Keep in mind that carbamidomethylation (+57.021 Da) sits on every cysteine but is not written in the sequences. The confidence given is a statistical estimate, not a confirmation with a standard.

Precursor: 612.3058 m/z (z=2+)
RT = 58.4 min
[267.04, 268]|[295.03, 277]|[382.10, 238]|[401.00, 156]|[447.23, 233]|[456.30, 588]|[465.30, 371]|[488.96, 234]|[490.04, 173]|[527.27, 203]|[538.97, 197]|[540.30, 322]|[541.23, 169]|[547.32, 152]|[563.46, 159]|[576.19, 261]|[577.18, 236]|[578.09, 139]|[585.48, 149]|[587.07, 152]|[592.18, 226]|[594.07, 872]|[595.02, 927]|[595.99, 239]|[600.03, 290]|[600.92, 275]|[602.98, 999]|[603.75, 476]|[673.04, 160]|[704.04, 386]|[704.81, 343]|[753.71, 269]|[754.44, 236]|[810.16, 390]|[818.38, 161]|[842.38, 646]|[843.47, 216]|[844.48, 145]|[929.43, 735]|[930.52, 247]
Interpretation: FFSPDELVNR (prob. 0.90)
Theoretical neutral mass: 1222.5982 Da; Mass error: -1.0 ppm; Backbone bonds with an ion: 4 of 9
Fragment ions: 842.38: y7, 929.43: y8, 465.30: y8++, 538.97: y9++, 295.03: b2, 382.10: b3, 594.07: b5, 576.19: b5-H2O, 818.38: b7-H2O, 267.04: a2, 602.98: p-H2O++, 843.47: y7 M+1, 930.52: y8 M+1

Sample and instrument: Digestion protease: trypsin. These are CID spectra. Low-resolution MS/MS; allow 0.5 m/z on fragment masses.